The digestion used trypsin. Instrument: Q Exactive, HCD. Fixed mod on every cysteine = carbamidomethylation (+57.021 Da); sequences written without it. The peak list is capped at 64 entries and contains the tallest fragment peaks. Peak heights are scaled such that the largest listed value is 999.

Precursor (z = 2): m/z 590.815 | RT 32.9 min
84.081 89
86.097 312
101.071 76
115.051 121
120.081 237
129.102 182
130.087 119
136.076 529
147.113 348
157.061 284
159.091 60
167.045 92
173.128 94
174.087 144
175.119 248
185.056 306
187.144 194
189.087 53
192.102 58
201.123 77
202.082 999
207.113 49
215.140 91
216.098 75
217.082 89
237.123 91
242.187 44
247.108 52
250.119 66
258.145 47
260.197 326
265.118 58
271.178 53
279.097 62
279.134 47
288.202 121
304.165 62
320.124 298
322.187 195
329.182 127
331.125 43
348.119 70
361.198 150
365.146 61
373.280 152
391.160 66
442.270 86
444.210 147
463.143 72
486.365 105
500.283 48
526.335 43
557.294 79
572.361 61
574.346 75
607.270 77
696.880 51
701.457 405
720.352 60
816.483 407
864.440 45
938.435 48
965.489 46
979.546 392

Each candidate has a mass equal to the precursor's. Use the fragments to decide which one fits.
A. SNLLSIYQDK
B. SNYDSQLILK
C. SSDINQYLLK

B; SNYDSQLILK. Ion types: b and y; matched: 3 for A, 9 for B and 3 for C.

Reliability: secure, 99%
Ion assignments:
m/z 147.113: y1
m/z 260.197: y2
m/z 373.280: y3
m/z 486.365: y4
m/z 701.457: y6
m/z 816.483: y7
m/z 979.546: y8
m/z 202.082: b2
m/z 365.146: b3
m/z 129.102: y1-H2O
m/z 130.087: y1-NH3
m/z 242.187: y2-H2O
m/z 185.056: b2-NH3
m/z 348.119: b3-NH3
m/z 463.143: b4-NH3
m/z 174.087: a2
m/z 216.098: int. SQ
m/z 279.097: int. YD
m/z 329.182: int. SQL
m/z 331.125: int. DSQ
m/z 444.210: int. DSQL
m/z 84.081: immonium K-NH3
m/z 86.097: immonium L/I
m/z 101.071: immonium Q
m/z 136.076: immonium Y